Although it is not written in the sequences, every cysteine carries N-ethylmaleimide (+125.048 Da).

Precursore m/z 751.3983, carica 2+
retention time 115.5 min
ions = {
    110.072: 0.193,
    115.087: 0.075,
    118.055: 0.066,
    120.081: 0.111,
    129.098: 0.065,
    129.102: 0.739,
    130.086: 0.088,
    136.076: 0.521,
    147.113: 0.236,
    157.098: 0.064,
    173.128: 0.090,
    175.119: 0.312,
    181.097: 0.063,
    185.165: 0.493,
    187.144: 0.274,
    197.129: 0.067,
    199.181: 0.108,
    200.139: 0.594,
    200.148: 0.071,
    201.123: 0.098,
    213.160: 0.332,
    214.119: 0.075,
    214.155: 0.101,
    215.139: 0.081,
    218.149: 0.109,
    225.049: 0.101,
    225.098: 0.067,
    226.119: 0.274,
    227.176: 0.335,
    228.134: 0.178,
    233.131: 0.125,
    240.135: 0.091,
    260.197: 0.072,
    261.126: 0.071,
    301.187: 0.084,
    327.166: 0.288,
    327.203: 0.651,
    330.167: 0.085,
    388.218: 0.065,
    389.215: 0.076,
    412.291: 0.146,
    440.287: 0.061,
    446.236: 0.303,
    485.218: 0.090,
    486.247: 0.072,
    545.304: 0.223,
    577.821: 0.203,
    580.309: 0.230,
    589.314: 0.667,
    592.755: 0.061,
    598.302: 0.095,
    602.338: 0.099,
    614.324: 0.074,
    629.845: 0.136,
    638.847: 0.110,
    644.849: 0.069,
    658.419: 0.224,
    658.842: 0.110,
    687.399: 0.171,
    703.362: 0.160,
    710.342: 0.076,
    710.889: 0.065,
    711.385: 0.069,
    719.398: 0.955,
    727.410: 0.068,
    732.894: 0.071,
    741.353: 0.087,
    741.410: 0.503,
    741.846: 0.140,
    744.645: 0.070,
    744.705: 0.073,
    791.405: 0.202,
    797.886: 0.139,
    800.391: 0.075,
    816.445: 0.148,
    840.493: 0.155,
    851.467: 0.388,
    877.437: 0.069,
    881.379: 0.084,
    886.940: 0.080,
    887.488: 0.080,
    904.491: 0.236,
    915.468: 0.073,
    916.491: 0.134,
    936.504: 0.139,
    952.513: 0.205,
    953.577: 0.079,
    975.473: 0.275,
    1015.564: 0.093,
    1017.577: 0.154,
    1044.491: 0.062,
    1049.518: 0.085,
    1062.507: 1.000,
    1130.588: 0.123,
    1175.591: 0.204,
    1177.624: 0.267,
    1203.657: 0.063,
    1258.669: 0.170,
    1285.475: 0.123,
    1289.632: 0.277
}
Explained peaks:
129.102	y1-H2O
130.086	y1-NH3
147.113	y1
185.165	a2
200.139	y2-H2O
201.123	y2-NH3
213.160	b2
214.119	int VGG
218.149	y2
327.203	b3
389.215	y4
412.291	a4
440.287	b4
446.236	y5
545.304	y6
975.473	y10
1044.491	y11-H2O
1062.507	y11
1175.591	y12
1289.632	y13
Best hit: LVNISSDDIVGGNAK
Confidence: 0.99
Alternative assignments: none close
Calculated monoisotopic mass: 1500.7784 Da
Mass error: +2.4 ppm
Explained intensity: 33%
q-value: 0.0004
Protein match: Dystrophin, isoforms A/C/F/G/H (Dys, Q9VDW6)
Location: 88-102
Precursor neutral mass: 1500.782 Da
Stretches of unproven order: L1-V2, S6-I9, G12-N13
Apparently also in the isolation window: LLVPQTPPTPASPGK/2 at m/z 751.93, with b2 227.176, y3 301.187, y4 388.218, y9 851.467, y10 952.513, y12 1177.624

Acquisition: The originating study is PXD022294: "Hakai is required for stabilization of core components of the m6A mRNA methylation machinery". The material is from Drosophila melanogaster. Sample details: strain: S2R+; material: cells; genotype: control knockdown (lacZ dsRNA). Digestion of the proteins employed trypsin. Acquisition details: instrument Q Exactive Plus, fragmentation HCD.